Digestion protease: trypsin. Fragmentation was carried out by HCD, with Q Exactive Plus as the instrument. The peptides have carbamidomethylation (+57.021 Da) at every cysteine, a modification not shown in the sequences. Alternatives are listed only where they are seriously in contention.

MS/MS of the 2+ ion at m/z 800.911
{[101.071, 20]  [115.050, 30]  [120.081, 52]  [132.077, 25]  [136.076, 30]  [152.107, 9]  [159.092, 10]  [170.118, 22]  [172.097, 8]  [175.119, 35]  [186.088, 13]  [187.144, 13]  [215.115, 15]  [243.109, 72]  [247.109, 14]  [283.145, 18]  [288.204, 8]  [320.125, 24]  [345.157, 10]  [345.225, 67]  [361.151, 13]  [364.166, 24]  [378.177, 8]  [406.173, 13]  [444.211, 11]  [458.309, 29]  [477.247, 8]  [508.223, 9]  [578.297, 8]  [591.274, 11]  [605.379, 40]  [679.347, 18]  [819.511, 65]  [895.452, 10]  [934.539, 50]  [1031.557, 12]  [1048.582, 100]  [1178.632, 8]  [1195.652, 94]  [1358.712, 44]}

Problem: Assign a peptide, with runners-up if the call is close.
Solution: GGQYFNDK(+86.04)FIGLR
Conf.: 0.90

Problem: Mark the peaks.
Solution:
175.119,y1
288.204,y2
345.225,y3
458.309,y4
605.379,y5
819.511,y6
934.539,y7
1048.582,y8
1195.652,y9
1358.712,y10
115.050,b2
243.109,b3
406.173,b4
1031.557,y8-NH3
1178.632,y9-NH3
215.115,a3
378.177,a4
186.088,GQ internal
444.211,NDK(+86.04) internal
101.071,Imm-Q
120.081,Imm-F
136.076,Imm-Y

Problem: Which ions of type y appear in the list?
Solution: y1, y2, y3, y4, y5, y6, y7, y8, y9 and y10.